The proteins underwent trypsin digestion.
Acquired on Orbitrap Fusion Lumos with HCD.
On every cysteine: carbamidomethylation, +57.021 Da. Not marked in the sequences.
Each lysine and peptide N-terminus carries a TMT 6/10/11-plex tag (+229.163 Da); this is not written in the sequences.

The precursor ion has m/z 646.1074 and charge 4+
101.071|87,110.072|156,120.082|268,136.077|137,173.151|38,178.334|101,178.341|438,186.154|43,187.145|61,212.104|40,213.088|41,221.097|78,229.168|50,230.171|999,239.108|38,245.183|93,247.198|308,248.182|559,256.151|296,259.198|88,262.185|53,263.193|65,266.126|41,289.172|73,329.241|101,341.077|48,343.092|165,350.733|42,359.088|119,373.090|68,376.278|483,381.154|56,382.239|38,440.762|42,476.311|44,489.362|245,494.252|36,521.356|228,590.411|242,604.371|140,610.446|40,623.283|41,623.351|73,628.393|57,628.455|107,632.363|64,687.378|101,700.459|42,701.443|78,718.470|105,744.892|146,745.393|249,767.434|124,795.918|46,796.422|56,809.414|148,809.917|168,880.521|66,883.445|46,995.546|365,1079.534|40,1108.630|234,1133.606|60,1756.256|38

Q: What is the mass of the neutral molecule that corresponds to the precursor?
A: The m/z less the proton mass (1.00728), all multiplied by 4, is 2580.400 Da.

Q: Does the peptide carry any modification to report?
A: Negative.

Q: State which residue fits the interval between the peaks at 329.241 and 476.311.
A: Peak-to-peak difference 147.070; matches phenylalanine (F), residue mass 147.068.

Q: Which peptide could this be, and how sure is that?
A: VFQYIDLHQDEFVQTLK (confident)

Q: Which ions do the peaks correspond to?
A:
m/z 101.071: Q immonium
m/z 110.072: H immonium
m/z 120.082: F immonium
m/z 136.077: Y immonium
m/z 230.171: cleaved tag
m/z 245.183: y2(2+)
m/z 329.241: b1
m/z 350.733: y4-18(2+)
m/z 376.278: y1
m/z 381.154: internal HQD
m/z 476.311: b2
m/z 489.362: y2
m/z 590.411: y3
m/z 604.371: b3
m/z 623.351: b8(2+)
m/z 687.378: b9(2+)
m/z 700.459: y4-18
m/z 701.443: y4-17
m/z 718.470: y4
m/z 744.892: b10(2+)
m/z 745.393: b10(2+) M+1
m/z 767.434: b4
m/z 809.414: b11(2+)
m/z 809.917: b11(2+) M+1
m/z 880.521: b5
m/z 995.546: b6
m/z 1108.630: b7

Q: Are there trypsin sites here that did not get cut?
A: No site was missed.

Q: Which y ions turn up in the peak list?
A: y1, y2, y3 and y4.

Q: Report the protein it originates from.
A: Beta-Ala-His dipeptidase (CNDP1, Q96KN2, Homo sapiens), residues 38 to 54.

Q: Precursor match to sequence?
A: The calculated value is m/z 646.1071, and the resulting error is +0.4 ppm.